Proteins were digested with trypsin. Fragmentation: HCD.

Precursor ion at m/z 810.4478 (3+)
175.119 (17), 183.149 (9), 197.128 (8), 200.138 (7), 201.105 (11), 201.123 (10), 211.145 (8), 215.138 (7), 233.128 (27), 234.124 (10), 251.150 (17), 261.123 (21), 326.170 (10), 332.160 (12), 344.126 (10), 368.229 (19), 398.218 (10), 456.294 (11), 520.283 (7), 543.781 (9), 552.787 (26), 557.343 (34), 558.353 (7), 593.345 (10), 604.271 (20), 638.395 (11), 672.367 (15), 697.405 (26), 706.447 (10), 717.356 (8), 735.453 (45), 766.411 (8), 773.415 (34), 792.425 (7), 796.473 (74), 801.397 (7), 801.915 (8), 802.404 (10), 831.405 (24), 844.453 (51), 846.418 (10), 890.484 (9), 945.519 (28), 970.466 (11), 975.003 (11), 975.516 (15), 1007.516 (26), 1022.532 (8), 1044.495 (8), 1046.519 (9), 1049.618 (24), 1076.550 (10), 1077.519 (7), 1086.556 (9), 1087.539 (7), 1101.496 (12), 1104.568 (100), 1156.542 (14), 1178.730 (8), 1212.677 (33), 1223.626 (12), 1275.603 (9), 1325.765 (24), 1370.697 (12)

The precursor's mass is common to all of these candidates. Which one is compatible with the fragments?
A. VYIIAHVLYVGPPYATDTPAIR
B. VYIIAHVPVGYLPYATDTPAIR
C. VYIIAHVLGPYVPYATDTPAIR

Candidate B.

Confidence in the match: 99%
Fragment matches:
m/z 175.12: y1
m/z 183.15: LP-CO internal
m/z 197.13: VP internal
m/z 211.15: LP internal
m/z 233.13: PY-CO internal
m/z 261.12: PY internal
m/z 332.16: PYA internal
m/z 456.29: y4
m/z 543.78: y10-H2O++
m/z 552.79: y10++
m/z 557.34: y5
m/z 672.37: y6
m/z 697.41: b6
m/z 773.42: y7
m/z 796.47: b7
m/z 844.45: y8
m/z 1007.52: y9
m/z 1049.62: b10
m/z 1086.56: y10-H2O
m/z 1087.54: y10-NH3
m/z 1104.57: y10
m/z 1212.68: b11
m/z 1325.77: b12